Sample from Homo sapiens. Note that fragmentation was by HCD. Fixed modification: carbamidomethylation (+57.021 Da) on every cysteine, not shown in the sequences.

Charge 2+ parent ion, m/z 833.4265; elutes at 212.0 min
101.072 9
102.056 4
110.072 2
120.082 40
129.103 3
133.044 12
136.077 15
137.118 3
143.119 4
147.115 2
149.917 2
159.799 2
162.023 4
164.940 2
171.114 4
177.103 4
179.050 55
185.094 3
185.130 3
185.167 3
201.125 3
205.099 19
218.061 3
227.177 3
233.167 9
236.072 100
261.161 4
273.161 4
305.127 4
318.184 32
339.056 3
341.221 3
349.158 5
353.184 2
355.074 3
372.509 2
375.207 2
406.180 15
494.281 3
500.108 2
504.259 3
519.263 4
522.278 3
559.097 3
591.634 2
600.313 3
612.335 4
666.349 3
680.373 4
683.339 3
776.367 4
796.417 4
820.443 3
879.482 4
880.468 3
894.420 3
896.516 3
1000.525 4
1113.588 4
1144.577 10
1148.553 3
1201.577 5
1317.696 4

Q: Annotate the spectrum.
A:
236.072: y2
179.050: y1
120.082: imm(F)
318.184: b3
205.099: b2
406.180: y4
133.044: imm(C(cam))
1144.577: y11
233.167: FL-CO internal
101.072: imm(Q)
349.158: y3
261.161: FL internal
519.263: y5
143.119: LG-CO internal
102.056: imm(E)
1317.696: b13
776.367: y7
177.103: a2
171.114: LG internal
341.221: LGLG internal
218.061: y2-H2O
201.125: SL internal
522.278: b5
185.130: LA internal
494.281: a5
185.094: PS internal

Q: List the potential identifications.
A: GFLFGPSLAQELGLGC 99%

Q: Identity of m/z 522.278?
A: The ion observed at m/z 522.278 is b5. It represents the first 5 residues (GFLFG), charge 1+.

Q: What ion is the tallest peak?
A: At m/z 236.072 the ion is y2, which denotes the last 2 residues (GC), charge 1+.

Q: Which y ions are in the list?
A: y1, y2, y3, y4, y5, y7 and y11.